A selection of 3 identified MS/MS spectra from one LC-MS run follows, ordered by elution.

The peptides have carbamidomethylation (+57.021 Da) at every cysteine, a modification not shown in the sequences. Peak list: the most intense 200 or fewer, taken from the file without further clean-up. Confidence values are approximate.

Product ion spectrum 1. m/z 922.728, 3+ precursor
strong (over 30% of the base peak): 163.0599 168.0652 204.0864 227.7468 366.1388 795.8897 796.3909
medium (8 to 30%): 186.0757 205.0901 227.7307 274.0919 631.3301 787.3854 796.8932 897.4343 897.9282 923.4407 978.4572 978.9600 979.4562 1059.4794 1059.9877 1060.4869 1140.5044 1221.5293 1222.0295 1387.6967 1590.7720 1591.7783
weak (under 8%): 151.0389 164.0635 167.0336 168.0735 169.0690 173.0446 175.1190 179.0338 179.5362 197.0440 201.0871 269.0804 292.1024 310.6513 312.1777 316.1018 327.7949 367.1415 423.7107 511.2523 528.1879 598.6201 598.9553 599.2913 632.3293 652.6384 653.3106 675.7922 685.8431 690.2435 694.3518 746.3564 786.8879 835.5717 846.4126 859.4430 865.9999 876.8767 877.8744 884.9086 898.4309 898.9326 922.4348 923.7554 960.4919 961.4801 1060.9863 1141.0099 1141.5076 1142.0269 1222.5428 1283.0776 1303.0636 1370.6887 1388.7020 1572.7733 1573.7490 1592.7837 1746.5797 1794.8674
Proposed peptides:
  EANLTLDGYVHR with an N-glycan of about 1378 Da, composition not settled [strong, 90%]
Observed mass: 2765.162 Da
Fragment assignments: 168.0652 (HexNAc-2H2O oxonium), 169.0690 (HexNAc-2H2O oxonium+i), 175.1190 (y1), 186.0757 (HexNAc-H2O oxonium), 201.0871 (b2), 204.0864 (HexNAc oxonium), 205.0901 (HexNAc oxonium+i), 312.1777 (y2), 366.1388 (HexHexNAc oxonium), 367.1415 (HexHexNAc oxonium+i), 511.2523 (b5-H2O), 528.1879 (Hex2HexNAc oxonium), 598.6201 (Y2^3), 598.9553 (Y2^3+i), 599.2913 (Y2^3+2i), 631.3301 (y5), 632.3293 (y5+i), 652.6384 (Y3^3), 694.3518 (Y0^2), 746.3564 (y6), 795.8897 (Y1^2), 796.3909 (Y1^2+i), 796.8932 (Y1^2+2i), 859.4430 (y7), 897.4343 (Y2^2), 897.9282 (Y2^2+i), 898.4309 (Y2^2+2i), 898.9326 (Y2^2+3i), 960.4919 (y8), 978.4572 (Y3^2), 978.9600 (Y3^2+i), 979.4562 (Y3^2+2i), 1140.5044 (Y5^2), 1141.0099 (Y5^2+i), 1141.5076 (Y5^2+2i), 1387.6967 (Y0), 1388.7020 (Y0+i), 1590.7720 (Y1), 1591.7783 (Y1+i), 1592.7837 (Y1+2i)

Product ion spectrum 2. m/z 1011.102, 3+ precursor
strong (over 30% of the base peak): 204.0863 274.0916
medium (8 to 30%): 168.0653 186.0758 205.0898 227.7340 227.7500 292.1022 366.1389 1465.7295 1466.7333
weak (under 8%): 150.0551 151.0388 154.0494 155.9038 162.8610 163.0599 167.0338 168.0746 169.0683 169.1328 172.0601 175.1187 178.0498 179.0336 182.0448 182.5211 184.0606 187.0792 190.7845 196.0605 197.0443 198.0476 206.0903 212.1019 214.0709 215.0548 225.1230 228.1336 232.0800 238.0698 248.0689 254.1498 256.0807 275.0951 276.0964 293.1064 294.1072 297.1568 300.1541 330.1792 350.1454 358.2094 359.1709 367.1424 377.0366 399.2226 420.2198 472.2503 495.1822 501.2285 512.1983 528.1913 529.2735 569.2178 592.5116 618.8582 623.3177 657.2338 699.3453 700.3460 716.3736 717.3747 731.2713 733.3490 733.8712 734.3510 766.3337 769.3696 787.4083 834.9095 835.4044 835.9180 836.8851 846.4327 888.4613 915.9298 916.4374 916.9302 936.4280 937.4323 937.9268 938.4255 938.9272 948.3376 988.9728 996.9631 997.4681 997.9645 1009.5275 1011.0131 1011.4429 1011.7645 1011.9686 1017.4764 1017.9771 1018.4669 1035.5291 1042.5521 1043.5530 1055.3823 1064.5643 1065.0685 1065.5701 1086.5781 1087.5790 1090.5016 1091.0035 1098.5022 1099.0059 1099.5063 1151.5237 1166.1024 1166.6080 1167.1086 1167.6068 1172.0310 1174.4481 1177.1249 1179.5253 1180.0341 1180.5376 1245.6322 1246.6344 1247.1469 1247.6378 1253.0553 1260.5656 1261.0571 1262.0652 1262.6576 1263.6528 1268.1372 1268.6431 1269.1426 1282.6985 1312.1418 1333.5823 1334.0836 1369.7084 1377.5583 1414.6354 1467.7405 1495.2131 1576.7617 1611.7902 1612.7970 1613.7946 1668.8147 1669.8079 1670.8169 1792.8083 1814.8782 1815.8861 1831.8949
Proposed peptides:
  INFTAPFNPNK carrying about 1769 Da of N-glycan of unsettled composition [strong, 90%]
Observed mass: 3030.284 Da
Fragment assignments: 168.0653 (HexNAc-2H2O oxonium), 169.0683 (HexNAc-2H2O oxonium+i), 186.0758 (HexNAc-H2O oxonium), 187.0792 (HexNAc-H2O oxonium+i), 204.0863 (HexNAc oxonium), 205.0898 (HexNAc oxonium+i), 212.1019 (int(NP)), 358.2094 (y3), 359.1709 (int(PFN)), 366.1389 (HexHexNAc oxonium), 367.1424 (HexHexNAc oxonium+i), 528.1913 (Hex2HexNAc oxonium), 699.3453 (y6-NH3), 700.3460 (y6-NH3+i), 716.3736 (y6), 717.3747 (y6+i), 787.4083 (y7), 834.9095 (Y2^2), 835.4044 (Y2^2+i), 1035.5291 (y9), 1262.6576 (Y0), 1263.6528 (Y0+i), 1465.7295 (Y1), 1466.7333 (Y1+i), 1467.7405 (Y1+2i), 1611.7902 (Y1+Fuc), 1612.7970 (Y1+Fuc+i), 1613.7946 (Y1+Fuc+2i), 1668.8147 (Y2), 1669.8079 (Y2+i), 1670.8169 (Y2+2i), 1814.8782 (Y2+Fuc), 1815.8861 (Y2+Fuc+i)

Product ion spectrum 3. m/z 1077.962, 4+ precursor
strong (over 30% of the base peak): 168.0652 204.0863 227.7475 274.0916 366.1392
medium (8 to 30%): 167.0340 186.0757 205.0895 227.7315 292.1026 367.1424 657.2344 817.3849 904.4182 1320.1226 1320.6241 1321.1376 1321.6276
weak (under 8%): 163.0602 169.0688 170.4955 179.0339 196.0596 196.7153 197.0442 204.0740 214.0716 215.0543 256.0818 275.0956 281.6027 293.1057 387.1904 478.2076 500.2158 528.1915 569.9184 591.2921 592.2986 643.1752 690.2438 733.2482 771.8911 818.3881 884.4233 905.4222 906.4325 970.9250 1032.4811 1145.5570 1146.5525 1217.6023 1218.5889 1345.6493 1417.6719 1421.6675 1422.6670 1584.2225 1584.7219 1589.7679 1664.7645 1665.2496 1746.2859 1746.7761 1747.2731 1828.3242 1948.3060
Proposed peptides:
  SLGEVN[+1872.6505]FTATAEALQSPELCGNK [strong, 90%]
Molecular formula: C174H282N32O91S | Calculated monoisotopic mass: 4307.8143 Da | Matched intensity: 63% | Backbone bonds with an ion: 8 of 22 | Observed mass: 4307.819 Da
Fragment assignments: 168.0652 (HexNAc-2H2O oxonium), 169.0688 (HexNAc-2H2O oxonium+i), 186.0757 (HexNAc-H2O oxonium), 204.0863 (HexNAc oxonium), 205.0895 (HexNAc oxonium+i), 274.0916 (NeuAc-H2O oxonium), 275.0956 (NeuAc-H2O oxonium+i), 292.1026 (NeuAc oxonium), 293.1057 (NeuAc oxonium+i), 366.1392 (HexHexNAc oxonium), 367.1424 (HexHexNAc oxonium+i), 387.1904 (b4), 478.2076 (y4), 500.2158 (int(PELC)), 528.1915 (Hex2HexNAc oxonium), 591.2921 (y5), 592.2986 (y5+i), 657.2344 (HexHexNAcNeuAc oxonium), 817.3849 (y7), 818.3881 (y7+i), 904.4182 (y8), 905.4222 (y8+i), 906.4325 (y8+2i), 1032.4811 (y9), 1145.5570 (y10), 1146.5525 (y10+i), 1218.5889 (Y0^2), 1320.1226 (Y1^2), 1320.6241 (Y1^2+i), 1345.6493 (y12), 1421.6675 (Y2^2), 1664.7645 (Y5^2)

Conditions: The proteins underwent trypsin digestion. MS2 fragmentation method: HCD.